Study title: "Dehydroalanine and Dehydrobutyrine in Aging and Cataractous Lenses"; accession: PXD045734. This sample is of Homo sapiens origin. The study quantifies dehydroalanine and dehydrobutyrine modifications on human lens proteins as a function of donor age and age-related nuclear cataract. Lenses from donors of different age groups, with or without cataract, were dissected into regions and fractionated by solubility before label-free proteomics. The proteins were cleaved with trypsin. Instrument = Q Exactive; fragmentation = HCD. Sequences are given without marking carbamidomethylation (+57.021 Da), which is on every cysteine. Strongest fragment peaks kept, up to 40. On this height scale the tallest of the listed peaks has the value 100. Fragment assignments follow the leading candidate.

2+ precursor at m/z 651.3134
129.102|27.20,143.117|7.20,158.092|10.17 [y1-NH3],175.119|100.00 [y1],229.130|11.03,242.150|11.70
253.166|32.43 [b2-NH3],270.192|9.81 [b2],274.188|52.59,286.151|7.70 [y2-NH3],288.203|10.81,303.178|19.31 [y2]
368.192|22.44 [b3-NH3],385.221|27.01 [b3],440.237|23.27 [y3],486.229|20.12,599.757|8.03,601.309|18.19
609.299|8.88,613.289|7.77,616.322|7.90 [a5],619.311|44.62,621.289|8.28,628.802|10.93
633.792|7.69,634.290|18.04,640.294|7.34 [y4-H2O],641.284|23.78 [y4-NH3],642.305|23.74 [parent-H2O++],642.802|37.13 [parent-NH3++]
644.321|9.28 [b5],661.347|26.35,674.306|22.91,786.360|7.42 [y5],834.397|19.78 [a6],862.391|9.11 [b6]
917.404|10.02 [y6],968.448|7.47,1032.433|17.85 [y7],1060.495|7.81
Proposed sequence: IRDMQW(+31.99)HQR
How sure: 0.90
Modified residues: dioxidation on W6 | Mass error: +2.1 ppm | Explained intensity: 56% | Backbone bonds with an ion: 7 of 8 | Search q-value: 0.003 | Source protein: Beta-crystallin B2 (CRYBB2, P43320) | Protein positions: 190-198 | Measured neutral mass: 1300.612 Da | Order not shown by the fragments: I1-R2